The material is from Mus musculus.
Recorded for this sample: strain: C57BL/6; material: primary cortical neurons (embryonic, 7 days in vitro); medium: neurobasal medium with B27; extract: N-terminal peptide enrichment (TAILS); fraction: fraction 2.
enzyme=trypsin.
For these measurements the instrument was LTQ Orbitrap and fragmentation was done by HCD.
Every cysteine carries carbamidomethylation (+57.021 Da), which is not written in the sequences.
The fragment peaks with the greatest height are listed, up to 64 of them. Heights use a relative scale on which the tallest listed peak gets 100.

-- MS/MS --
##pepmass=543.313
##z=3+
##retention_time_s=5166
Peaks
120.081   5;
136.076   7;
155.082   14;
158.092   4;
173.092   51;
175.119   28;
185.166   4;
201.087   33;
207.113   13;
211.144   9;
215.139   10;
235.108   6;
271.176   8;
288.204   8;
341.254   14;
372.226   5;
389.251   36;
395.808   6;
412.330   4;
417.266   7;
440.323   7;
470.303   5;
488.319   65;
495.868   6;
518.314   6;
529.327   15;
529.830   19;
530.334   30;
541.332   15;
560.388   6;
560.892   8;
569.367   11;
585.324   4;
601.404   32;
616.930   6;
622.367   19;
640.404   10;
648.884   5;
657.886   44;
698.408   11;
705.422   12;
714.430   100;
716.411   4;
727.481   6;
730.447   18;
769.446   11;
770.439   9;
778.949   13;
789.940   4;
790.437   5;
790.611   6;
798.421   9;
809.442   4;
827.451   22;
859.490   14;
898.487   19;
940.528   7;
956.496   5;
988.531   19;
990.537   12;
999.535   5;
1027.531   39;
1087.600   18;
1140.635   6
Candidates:
#1 AELAK[+28.0313]VEEEIVTLR 90%
Theoretical neutral mass: 1626.9192 Da
Share of listed intensity explained: 69%
Cleavages seen: 13 of 13
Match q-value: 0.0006
Protein: Tumor protein D54 (Tpd52l2, Q9CYZ2)
Location: 51-64
Species: Mus musculus
Identified fragments: 175.119 y1; 288.204 y2; 389.251 y3; 488.319 y4; 601.404 y5; 730.447 y6; 859.490 y7; 988.531 y8; 1087.600 y9; 622.367 y10++; 657.886 y11++; 714.430 y12++; 778.949 y13++; 201.087 b2; 541.332 b5; 640.404 b6; 769.446 b7; 898.487 b8; 1027.531 b9; 158.092 y1-NH3; 372.226 y3-NH3; 648.884 y11-H2O++; 705.422 y12-H2O++; 770.439 y13-NH3++; 173.092 a2; 999.535 a9; 215.139 internal TL; 341.254 internal LAK[+28.0313]; 440.323 internal LAK[+28.0313]V